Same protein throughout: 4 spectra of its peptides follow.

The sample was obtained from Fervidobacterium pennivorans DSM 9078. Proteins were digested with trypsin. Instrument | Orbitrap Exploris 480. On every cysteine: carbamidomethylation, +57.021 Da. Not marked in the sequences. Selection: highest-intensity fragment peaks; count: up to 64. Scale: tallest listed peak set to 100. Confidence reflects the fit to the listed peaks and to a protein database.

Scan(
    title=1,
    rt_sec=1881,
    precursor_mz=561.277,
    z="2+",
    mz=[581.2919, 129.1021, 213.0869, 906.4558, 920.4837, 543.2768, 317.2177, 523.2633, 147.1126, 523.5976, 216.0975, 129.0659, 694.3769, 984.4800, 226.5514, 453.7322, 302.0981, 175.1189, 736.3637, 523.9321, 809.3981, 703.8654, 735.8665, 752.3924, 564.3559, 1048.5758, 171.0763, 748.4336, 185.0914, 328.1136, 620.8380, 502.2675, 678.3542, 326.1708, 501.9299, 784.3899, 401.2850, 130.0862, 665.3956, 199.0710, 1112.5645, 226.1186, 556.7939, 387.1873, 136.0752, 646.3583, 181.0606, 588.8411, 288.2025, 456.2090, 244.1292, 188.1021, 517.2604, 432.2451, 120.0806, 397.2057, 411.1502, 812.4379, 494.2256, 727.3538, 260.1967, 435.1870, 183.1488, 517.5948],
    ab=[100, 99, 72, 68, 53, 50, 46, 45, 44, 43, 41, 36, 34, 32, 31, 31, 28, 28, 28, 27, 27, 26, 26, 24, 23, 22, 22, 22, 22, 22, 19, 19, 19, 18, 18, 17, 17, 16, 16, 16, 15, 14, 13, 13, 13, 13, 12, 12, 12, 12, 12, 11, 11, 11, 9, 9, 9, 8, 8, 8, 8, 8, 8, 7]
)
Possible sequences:
1. TNPDIPSSYK (99%)
Fragment matches: 147.11 (y1), 397.21 (y3), 581.29 (y5), 694.38 (y6), 809.40 (y7), 906.46 (y8), 453.73 (y8 2+), 216.10 (b2), 129.10 (y1-H2O), 130.09 (y1-NH3), 199.07 (b2-NH3), 411.15 (b4-NH3), 188.10 (a2), 326.17 (int(PDI)), 435.19 (int(PSSY)), 136.08 (Y immonium)

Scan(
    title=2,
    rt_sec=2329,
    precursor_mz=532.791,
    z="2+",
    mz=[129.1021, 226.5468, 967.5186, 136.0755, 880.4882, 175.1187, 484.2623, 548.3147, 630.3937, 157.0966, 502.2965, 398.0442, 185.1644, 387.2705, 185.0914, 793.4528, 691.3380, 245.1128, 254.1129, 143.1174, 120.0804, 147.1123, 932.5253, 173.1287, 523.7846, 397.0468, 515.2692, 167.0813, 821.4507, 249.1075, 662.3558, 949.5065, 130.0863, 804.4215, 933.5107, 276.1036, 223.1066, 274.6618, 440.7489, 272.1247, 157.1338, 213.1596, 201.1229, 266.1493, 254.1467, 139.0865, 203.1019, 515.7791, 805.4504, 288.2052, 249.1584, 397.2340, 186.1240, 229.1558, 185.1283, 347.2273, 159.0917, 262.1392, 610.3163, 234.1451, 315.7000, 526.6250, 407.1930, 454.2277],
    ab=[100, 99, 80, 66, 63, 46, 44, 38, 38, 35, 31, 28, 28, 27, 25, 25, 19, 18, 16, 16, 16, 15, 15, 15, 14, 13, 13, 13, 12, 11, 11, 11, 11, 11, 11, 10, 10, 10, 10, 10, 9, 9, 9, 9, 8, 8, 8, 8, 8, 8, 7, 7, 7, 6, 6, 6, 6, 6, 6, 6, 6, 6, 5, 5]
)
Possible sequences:
1. PSSYKDVIR (99%)
Fragment matches: 175.12 (y1), 288.21 (y2), 387.27 (y3), 502.30 (y4), 630.39 (y5), 315.70 (y5 2+), 793.45 (y6), 397.23 (y6 2+), 880.49 (y7), 440.75 (y7 2+), 967.52 (y8), 484.26 (y8 2+), 185.09 (b2), 272.12 (b3), 949.51 (y8-H2O), 167.08 (b2-H2O), 254.11 (b3-H2O), 157.10 (a2), 523.78 (p-H2O 2+), 185.16 (int(VI-CO)), 213.16 (int(VI)), 407.19 (int(YKD)), 136.08 (Y immonium)

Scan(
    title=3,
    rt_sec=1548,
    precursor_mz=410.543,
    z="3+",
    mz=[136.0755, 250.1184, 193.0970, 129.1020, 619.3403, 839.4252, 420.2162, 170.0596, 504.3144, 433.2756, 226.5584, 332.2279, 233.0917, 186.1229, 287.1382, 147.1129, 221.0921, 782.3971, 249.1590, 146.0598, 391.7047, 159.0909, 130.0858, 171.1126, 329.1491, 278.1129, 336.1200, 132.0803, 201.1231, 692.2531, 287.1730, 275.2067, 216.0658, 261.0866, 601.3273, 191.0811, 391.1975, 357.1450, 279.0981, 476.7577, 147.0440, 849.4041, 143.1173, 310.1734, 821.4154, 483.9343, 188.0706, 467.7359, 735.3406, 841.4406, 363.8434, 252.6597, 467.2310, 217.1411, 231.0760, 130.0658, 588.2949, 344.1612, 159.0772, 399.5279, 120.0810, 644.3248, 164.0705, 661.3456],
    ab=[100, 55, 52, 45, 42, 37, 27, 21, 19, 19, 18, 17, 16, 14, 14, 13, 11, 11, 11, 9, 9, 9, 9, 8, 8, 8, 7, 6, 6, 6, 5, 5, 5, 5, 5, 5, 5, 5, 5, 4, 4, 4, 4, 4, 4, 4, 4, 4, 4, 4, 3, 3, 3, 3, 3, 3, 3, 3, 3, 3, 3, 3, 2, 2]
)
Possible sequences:
1. NYLGYDATGKK (99%)
Fragment matches: 147.11 (y1), 275.21 (y2), 332.23 (y3), 433.28 (y4), 217.14 (y4 2+), 504.31 (y5), 252.66 (y5 2+), 619.34 (y6), 310.17 (y6 2+), 782.40 (y7), 391.70 (y7 2+), 839.43 (y8), 420.22 (y8 2+), 476.76 (y9 2+), 278.11 (b2), 391.20 (b3), 129.10 (y1-H2O), 130.09 (y1-NH3), 601.33 (y6-H2O), 821.42 (y8-H2O), 261.09 (b2-NH3), 250.12 (a2), 143.12 (int(LG-CO)), 159.08 (int(TG)), 171.11 (int(LG)), 186.12 (int(GK)), 193.10 (int(GY-CO)), 221.09 (int(GY)), 279.10 (int(YD)), 287.17 (int(TGK)), 336.12 (int(GYD)), 136.08 (Y immonium)

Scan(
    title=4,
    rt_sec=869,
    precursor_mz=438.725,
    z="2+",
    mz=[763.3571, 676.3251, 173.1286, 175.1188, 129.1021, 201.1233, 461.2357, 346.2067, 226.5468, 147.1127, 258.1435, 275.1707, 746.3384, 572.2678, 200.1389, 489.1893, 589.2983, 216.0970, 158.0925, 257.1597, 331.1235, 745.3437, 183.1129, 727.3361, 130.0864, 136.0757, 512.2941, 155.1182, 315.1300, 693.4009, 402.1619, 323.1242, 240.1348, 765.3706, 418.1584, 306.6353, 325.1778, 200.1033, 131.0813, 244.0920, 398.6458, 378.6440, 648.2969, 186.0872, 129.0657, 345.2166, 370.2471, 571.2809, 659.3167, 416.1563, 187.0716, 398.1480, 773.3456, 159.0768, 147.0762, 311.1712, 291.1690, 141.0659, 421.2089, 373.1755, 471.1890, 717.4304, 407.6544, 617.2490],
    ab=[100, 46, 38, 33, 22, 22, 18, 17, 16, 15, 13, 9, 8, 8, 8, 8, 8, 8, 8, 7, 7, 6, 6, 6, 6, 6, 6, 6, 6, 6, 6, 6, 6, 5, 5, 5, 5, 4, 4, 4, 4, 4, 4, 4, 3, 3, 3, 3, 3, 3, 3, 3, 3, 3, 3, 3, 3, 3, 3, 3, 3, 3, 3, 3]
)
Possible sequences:
1. ISSQDAQK (99%)
Fragment matches: 147.11 (y1), 275.17 (y2), 346.21 (y3), 461.24 (y4), 589.30 (y5), 676.33 (y6), 763.36 (y7), 201.12 (b2), 129.10 (y1-H2O), 130.09 (y1-NH3), 257.16 (y2-H2O), 258.14 (y2-NH3), 571.28 (y5-H2O), 572.27 (y5-NH3), 745.34 (y7-H2O), 373.18 (y7-H2O 2+), 183.11 (b2-H2O), 173.13 (a2), 159.08 (int(DA-CO)), 187.07 (int(DA)), 200.10 (int(AQ)), 216.10 (int(SQ)), 244.09 (int(QD)), 315.13 (int(QDA)), 331.12 (int(SQD)), 402.16 (int(SQDA)), 418.16 (int(SSQD))

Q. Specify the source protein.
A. ABC-type dipeptide transport system, periplasmic component (Ferpe_1837, H9UEE5).

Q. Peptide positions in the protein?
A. NYLGYDATGKK (20-30), TNPDIPSSYK (130-139), PSSYKDVIR (135-143), ISSQDAQK (255-262).

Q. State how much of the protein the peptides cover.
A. 6% (33 of 577 residues).